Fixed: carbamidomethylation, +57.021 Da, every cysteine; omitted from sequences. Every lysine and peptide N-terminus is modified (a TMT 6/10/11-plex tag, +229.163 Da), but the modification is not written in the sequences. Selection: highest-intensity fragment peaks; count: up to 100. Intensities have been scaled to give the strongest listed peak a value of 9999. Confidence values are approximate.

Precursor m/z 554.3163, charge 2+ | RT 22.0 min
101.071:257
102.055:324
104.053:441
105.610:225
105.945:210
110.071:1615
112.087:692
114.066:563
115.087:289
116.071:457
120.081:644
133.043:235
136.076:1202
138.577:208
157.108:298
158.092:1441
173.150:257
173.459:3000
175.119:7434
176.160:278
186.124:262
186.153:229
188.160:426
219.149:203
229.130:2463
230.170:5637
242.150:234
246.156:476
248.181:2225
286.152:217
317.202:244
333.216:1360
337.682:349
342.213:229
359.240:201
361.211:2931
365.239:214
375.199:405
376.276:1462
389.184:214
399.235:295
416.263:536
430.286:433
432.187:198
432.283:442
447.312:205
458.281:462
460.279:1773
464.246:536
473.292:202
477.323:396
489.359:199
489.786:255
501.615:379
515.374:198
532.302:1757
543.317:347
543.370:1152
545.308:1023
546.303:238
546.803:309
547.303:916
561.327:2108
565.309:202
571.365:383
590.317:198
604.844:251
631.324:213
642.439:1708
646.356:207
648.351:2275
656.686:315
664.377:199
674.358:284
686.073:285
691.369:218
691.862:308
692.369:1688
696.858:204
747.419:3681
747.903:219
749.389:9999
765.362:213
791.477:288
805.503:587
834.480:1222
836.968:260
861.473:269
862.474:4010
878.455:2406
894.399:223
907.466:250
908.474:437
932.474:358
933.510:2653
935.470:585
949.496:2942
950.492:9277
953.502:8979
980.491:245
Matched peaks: 175.119 y1, 246.156 y2, 359.240 y3, 416.263 y4, 547.303 y5, 648.351 y6, 747.419 y7, 361.211 b1, 460.279 b2, 561.327 b3, 692.369 b4, 749.389 b5, 862.474 b6, 933.510 b7, 157.108 y1-H2O, 158.092 y1-NH3, 229.130 y2-NH3, 342.213 y3-NH3, 399.235 y4-NH3, 631.324 y6-NH3, 543.317 b3-H2O, 674.358 b4-H2O, 333.216 a1, 432.283 a2, 664.377 a4, 834.480 a6, 545.308 precursor-H2O(2+), 242.150 int GIA, 389.184 int VTMG, 104.053 imm(M), 112.087 imm(R-NH3), 230.170 intact tag
Best match: MVTMGIAR
Conf.: very strong, 99%
Calculated monoisotopic mass: 1106.6143 Da
Mass error: +3.4 ppm
Share of listed intensity explained: 51%
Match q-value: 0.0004
Protein: Golgi-associated RAB2 interactor protein 4 (GARIN4, Q8IYT1)
Residues: 68-75
Organism: Homo sapiens
Neutral mass: 1106.618 Da
Order not shown by the fragments: none

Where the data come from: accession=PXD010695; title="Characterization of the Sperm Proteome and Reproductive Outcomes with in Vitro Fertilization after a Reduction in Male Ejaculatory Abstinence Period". The sample was obtained from Homo sapiens. Sample conditions: material: sperm from semen; clinical group: normal. Enzymatic digestion was performed using trypsin. The fragmentation method was HCD, and the measurements were made on Orbitrap Fusion.